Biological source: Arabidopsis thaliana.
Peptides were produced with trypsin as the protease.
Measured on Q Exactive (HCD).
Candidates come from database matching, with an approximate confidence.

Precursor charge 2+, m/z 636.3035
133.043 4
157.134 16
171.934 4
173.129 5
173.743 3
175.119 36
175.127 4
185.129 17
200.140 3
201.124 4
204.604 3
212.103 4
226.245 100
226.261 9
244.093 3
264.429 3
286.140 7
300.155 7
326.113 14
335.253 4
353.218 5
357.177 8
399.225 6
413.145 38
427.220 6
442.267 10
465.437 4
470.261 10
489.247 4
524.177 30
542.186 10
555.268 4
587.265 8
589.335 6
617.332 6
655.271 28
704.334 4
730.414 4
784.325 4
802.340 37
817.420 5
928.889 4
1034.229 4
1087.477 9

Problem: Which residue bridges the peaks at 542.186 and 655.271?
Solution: They sit 113.085 apart, and that matches leucine or isoleucine (L/I) (residue mass 113.084).

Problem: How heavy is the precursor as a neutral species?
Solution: The neutral mass is 1270.592 Da, from (m/z − 1.00728) × 2.

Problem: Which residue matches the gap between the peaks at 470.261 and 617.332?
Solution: The interval measures 147.071 and matches phenylalanine (F), residue mass 147.068.

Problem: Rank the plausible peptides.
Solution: LADGLFLESC(+47.98)R (prob. 0.90)

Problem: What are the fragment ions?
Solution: 175.119 [y1], 326.113 [y2], 413.145 [y3], 542.186 [y4], 655.271 [y5], 802.340 [y6], 1087.477 [y9], 185.129 [b2], 300.155 [b3], 357.177 [b4], 470.261 [b5], 617.332 [b6], 730.414 [b7], 524.177 [y4-H2O], 784.325 [y6-H2O], 157.134 [a2], 442.267 [a5], 589.335 [a6], 244.093 [int(ADG)], 286.140 [int(DGL)]

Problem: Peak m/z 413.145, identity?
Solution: The peak at m/z 413.145 is y3: the last 3 residues (SCR), charge 1+.

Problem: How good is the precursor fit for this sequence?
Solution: Expected m/z 636.3005; deviation +4.8 ppm.

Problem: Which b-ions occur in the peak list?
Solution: b2, b3, b4, b5, b6 and b7.

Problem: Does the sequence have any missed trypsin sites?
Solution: The peptide contains none.